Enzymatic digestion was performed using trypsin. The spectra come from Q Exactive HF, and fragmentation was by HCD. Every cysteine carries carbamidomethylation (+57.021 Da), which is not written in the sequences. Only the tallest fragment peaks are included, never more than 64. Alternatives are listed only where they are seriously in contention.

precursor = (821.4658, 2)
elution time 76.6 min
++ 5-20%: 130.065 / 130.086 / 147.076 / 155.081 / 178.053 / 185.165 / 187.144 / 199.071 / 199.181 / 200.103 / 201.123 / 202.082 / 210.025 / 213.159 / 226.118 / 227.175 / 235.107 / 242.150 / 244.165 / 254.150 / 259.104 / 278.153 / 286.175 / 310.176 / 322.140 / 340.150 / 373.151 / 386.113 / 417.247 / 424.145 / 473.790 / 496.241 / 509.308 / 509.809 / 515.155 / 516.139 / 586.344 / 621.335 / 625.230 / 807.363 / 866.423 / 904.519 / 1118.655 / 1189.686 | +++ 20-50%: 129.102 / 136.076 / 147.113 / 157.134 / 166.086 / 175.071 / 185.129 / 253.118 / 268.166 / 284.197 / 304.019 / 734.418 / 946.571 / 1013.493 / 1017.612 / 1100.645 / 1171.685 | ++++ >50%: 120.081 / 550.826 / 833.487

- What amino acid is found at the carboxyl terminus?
  Phenylalanine, symbol F.

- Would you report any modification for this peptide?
  No, none to report.

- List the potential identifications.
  {"ILAHGELVLATAISSF": "almost certain"}

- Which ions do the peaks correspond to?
  b8: 833.487
imm F: 120.081
b11-H2O 2+: 550.826
internal LAT-H2O: 268.166
b9: 946.571
y1: 166.086
internal LA: 185.129
y2: 253.118
b12-H2O: 1171.685
b10: 1017.612
internal LA-CO: 157.134
b11-H2O: 1100.645
internal SS: 175.071
internal VLA: 284.197
b7: 734.418
b9 2+: 473.790
b6: 621.335
y2-H2O: 235.107
b12-H2O 2+: 586.344
internal LV-CO: 185.165
internal IS: 201.123
b2: 227.175
b12: 1189.686
y3: 340.150
internal SS-CO: 147.076
y3-H2O: 322.140
b8 2+: 417.247
b11: 1118.655
internal LAT: 286.175
a2: 199.181
internal LV: 213.159
b10 2+: 509.308

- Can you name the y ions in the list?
  y1, y2 and y3.

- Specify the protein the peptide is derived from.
  Transducin-like enhancer protein 6 (TLE6, Q9H808), residues 282 to 297.

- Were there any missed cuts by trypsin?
  No site was missed.